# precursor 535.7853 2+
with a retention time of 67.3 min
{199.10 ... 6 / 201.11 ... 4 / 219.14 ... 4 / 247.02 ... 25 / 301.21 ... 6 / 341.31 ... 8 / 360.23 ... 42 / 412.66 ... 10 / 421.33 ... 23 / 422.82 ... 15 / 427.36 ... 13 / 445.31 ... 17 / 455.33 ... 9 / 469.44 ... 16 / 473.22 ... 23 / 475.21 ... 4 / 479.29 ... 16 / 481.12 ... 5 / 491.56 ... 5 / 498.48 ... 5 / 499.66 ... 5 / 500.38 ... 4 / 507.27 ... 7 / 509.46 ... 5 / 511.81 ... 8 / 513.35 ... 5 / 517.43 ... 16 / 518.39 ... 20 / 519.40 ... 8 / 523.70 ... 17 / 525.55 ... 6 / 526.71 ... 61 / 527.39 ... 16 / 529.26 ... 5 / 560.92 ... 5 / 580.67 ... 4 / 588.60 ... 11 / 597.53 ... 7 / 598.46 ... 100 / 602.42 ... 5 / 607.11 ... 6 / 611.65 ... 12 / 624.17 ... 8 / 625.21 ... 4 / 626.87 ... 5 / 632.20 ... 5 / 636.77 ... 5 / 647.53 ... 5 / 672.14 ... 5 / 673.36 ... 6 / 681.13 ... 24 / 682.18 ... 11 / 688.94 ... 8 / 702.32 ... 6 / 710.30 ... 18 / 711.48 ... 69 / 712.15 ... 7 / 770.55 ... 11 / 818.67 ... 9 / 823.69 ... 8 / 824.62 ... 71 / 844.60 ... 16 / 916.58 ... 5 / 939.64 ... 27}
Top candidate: MDLIEQSVK[Label:13C(6)15N(2)] (very high)
PTMs: a heavy SILAC label on K9
Elemental formula: C39[13C]6H79N9[15N]2O16S
Precursor mass error: -0.8 ppm
Explained intensity: 52%
Source protein: Phosphopantetheine adenylyltransferase (coaD, A6QFX8)
Neutral mass: 1069.556 Da
Order not fixed by the main ion series: S7-V8
Fragment ions:
{199.10 ... 6 ? / 201.11 ... 4 ? / 219.14 ... 4 a2 / 247.02 ... 25 b2 / 301.21 ... 6 ? / 341.31 ... 8 y3 / 360.23 ... 42 b3 / 412.66 ... 10 ? / 421.33 ... 23 ? / 422.82 ... 15 ? / 427.36 ... 13 ? / 445.31 ... 17 a4 / 455.33 ... 9 b4-H2O / 469.44 ... 16 y4 / 473.22 ... 23 b4 / 475.21 ... 4 ? / 479.29 ... 16 ? / 481.12 ... 5 ? / 491.56 ... 5 ? / 498.48 ... 5 ? / 499.66 ... 5 ? / 500.38 ... 4 ? / 507.27 ... 7 ? / 509.46 ... 5 ? / 511.81 ... 8 ? / 513.35 ... 5 ? / 517.43 ... 16 ? / 518.39 ... 20 ? / 519.40 ... 8 ? / 523.70 ... 17 ? / 525.55 ... 6 ? / 526.71 ... 61 p-H2O(2+) / 527.39 ... 16 ? / 529.26 ... 5 ? / 560.92 ... 5 ? / 580.67 ... 4 ? / 588.60 ... 11 ? / 597.53 ... 7 ? / 598.46 ... 100 y5 / 602.42 ... 5 b5 / 607.11 ... 6 ? / 611.65 ... 12 ? / 624.17 ... 8 ? / 625.21 ... 4 ? / 626.87 ... 5 ? / 632.20 ... 5 ? / 636.77 ... 5 ? / 647.53 ... 5 ? / 672.14 ... 5 ? / 673.36 ... 6 ? / 681.13 ... 24 ? / 682.18 ... 11 ? / 688.94 ... 8 ? / 702.32 ... 6 ? / 710.30 ... 18 ? / 711.48 ... 69 y6 / 712.15 ... 7 ? / 770.55 ... 11 ? / 818.67 ... 9 ? / 823.69 ... 8 ? / 824.62 ... 71 y7 / 844.60 ... 16 ? / 916.58 ... 5 b8 / 939.64 ... 27 y8}

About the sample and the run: The origin of the sample is Staphylococcus aureus subsp. aureus str. Newman. The peptides result from digestion with trypsin. Fragmentation was done with CID. Fragment m/z values are accurate only to about 0.5.